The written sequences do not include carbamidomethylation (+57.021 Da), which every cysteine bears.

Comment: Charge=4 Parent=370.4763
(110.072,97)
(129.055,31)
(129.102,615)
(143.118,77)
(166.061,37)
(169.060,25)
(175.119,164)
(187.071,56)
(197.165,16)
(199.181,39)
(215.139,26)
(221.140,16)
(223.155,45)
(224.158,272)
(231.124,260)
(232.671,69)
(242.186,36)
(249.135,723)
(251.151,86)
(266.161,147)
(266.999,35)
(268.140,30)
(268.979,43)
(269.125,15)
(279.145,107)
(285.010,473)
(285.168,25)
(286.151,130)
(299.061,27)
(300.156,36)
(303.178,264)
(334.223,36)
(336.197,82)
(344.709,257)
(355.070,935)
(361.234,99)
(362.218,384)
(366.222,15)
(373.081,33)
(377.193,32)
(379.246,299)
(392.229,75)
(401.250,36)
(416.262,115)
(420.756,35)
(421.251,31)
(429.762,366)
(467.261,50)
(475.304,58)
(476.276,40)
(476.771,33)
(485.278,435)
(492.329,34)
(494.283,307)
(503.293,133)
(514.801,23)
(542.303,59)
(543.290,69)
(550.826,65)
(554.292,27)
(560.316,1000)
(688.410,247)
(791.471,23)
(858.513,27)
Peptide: KHIIEGLKGSLQR (confident)
Chemical formula: C65H115N21O18
Backbone bonds with an ion: 11 of 12
Source protein: Voltage-gated potassium channel subunit beta-1 (KCNAB1, Q14722)
Position in protein: 186-198
Residues whose order the peaks leave open: K1-H2
Peak assignments:
| m/z | ion |
|---|---|
| 110.072 | H immonium |
| 169.060 | internal EG-H2O |
| 175.119 | y1 |
| 187.071 | internal EG |
| 223.155 | internal HI-CO |
| 242.186 | internal LK |
| 249.135 | b2-NH3 |
| 251.151 | internal HI |
| 266.161 | b2 |
| 285.168 | y2-H2O |
| 286.151 | y2-NH3 |
| 300.156 | internal IEG |
| 303.178 | y2 |
| 336.197 | y6-NH3^2+ |
| 344.709 | y6^2+ |
| 361.234 | b3-H2O |
| 362.218 | b3-NH3 |
| 366.222 | precursor-NH3^4+ |
| 379.246 | b3 |
| 401.250 | y7^2+ |
| 416.262 | y3 |
| 420.756 | y8-H2O^2+ |
| 421.251 | y8-NH3^2+ |
| 429.762 | y8^2+ |
| 475.304 | b4-NH3 |
| 492.329 | b4 |
| 494.283 | y9^2+ |
| 503.293 | y4 |
| 542.303 | y5-H2O |
| 543.290 | y5-NH3 |
| 550.826 | y10^2+ |
| 560.316 | y5 |
| 688.410 | y6 |
| 791.471 | b7 |
| 858.513 | y8 |

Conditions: The sample was obtained from Homo sapiens. For digestion, trypsin was used. Peptide fragmentation: HCD.